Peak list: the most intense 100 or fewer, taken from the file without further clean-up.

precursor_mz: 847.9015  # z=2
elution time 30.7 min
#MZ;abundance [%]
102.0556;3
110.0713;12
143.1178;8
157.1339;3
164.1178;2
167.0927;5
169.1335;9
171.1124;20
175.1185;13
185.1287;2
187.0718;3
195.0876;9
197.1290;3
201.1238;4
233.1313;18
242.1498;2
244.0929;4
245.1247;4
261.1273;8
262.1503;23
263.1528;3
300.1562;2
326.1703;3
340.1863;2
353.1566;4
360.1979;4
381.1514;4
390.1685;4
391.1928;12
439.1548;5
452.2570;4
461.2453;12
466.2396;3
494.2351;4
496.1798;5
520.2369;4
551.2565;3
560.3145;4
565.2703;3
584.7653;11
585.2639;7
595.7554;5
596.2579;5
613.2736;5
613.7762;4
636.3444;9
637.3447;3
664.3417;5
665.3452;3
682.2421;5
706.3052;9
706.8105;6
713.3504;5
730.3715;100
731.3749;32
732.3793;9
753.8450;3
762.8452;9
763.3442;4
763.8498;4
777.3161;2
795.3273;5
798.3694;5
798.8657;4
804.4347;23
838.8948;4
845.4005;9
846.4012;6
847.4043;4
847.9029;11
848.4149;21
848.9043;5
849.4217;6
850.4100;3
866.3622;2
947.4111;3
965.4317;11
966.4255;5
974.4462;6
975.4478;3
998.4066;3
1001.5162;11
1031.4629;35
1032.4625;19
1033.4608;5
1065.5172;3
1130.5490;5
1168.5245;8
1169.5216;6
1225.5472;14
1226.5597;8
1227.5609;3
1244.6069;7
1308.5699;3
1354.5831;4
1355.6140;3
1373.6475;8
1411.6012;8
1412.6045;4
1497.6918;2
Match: VALGEGHGEDPLEESR, firm, 99%
PTMs: none
Precursor error: -1.4 ppm
Matched intensity: 72%
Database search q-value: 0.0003
Source protein: Uncharacterized protein (PHATRDRAFT_48573, B7G7Q5)
Position in protein: 492-507
Protein's organism: Phaeodactylum tricornutum
Order taken from the database: P11-L12
Ions assigned:
  102.0556 E immonium
  110.0713 H immonium
  143.1178 a2
  157.1339 int(AL-CO)
  167.0927 int(GH-CO)
  171.1124 b2
  175.1185 y1
  185.1287 int(AL)
  187.0718 int(GE)
  195.0876 int(GH)
  242.1498 int(ALG)
  244.0929 int(GEG)
  245.1247 y2-NH3
  262.1503 y2
  263.1528 y2 M+1
  300.1562 int(LGE)
  326.1703 int(DPL)
  340.1863 int(PLE)
  381.1514 int(GEGH)
  391.1928 y3
  439.1548 int(HGED)
  452.2570 b5-H2O
  520.2369 y4
  584.7653 y10++
  585.2639 y10++ M+1
  613.2736 y11++
  613.7762 y11++ M+1
  636.3444 a7
  637.3447 a7 M+1
  664.3417 b7
  665.3452 b7 M+1
  706.3052 y13++
  706.8105 y13++ M+1
  713.3504 y6-NH3
  730.3715 y6
  731.3749 y6 M+1
  732.3793 y6 M+2
  753.8450 y14-H2O++
  762.8452 y14++
  763.3442 y14++ M+1
  763.8498 y14++ M+2
  798.3694 y15++
  798.8657 y15++ M+1
  838.8948 parent-H2O++
  845.4005 y7
  846.4012 y7 M+1
  847.4043 y7 M+2
  847.9029 parent++
  850.4100 b9
  947.4111 b10-H2O
  965.4317 b10
  974.4462 y8
  975.4478 y8 M+1
  1031.4629 y9
  1032.4625 y9 M+1
  1033.4608 y9 M+2
  1168.5245 y10
  1169.5216 y10 M+1
  1225.5472 y11
  1226.5597 y11 M+1
  1227.5609 y11 M+2
  1354.5831 y12
  1411.6012 y13
  1412.6045 y13 M+1

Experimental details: Sample from Phaeodactylum tricornutum. The sample: strain: Pt1 CCMP2561; material: cells; time: 7 days. Proteins were digested with trypsin. Instrument: Q Exactive HF (fragmentation by HCD).